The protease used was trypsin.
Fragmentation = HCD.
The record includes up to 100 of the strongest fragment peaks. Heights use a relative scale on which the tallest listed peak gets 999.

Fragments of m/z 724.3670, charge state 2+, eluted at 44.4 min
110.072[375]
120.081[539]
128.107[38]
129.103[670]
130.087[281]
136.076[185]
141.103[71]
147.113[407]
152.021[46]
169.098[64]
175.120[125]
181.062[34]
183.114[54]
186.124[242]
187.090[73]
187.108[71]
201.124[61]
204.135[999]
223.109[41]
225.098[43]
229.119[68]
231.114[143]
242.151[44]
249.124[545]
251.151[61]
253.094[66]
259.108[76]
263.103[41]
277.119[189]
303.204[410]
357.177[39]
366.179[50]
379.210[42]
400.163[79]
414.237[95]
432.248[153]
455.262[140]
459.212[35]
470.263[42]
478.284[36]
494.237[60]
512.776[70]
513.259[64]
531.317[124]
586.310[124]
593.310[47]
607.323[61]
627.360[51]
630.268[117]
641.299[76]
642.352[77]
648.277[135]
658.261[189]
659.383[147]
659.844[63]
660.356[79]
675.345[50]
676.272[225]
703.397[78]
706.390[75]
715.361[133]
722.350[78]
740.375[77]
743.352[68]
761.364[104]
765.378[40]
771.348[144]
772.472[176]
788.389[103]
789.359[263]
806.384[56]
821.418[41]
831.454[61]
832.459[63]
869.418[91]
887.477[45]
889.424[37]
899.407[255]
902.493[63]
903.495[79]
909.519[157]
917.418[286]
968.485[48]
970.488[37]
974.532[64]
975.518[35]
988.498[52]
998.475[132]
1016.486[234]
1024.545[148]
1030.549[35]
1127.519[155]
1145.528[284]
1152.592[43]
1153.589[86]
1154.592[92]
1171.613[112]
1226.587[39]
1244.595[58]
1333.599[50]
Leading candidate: EFFDHLQVEVGK [confident, 99%]
Modifications: none; Chemical formula: C67H98N16O20; Precursor error: +3.5 ppm; Observed mass: 1446.719 Da; Order not fixed by the main ion series: none
Labelled peaks: 147.113: y1; 204.135: y2; 303.204: y3; 432.248: y4; 531.317: y5; 909.519: y8; 455.262: y8²⁺; 1024.545: y9; 512.776: y9²⁺; 1171.613: y10; 586.310: y10²⁺; 659.844: y11²⁺; 277.119: b2; 676.272: b5; 789.359: b6; 917.418: b7; 459.212: b7²⁺; 1016.486: b8; 1145.528: b9; 1244.595: b10; 129.103: y1-H2O; 130.087: y1-NH3; 186.124: y2-H2O; 187.108: y2-NH3; 414.237: y4-H2O; 642.352: y6-NH3; 1154.592: y10-NH3; 259.108: b2-H2O; 658.261: b5-H2O; 771.348: b6-H2O; 899.407: b7-H2O; 998.475: b8-H2O; 1127.519: b9-H2O; 1226.587: b10-H2O; 249.124: a2; 648.277: a5; 761.364: a6; 889.424: a7; 715.361: precursor-H2O²⁺; 201.124: internal-VE-CO; 225.098: internal-DH-CO; 229.119: internal-VE; 242.151: internal-LQ; 251.151: internal-HL; 253.094: internal-DH; 263.103: internal-FD; 357.177: internal-QVE; 366.179: internal-DHL; 379.210: internal-HLQ; 400.163: internal-FDH; 470.263: internal-LQVE; 494.237: internal-DHLQ; 110.072: imm H; 120.081: imm F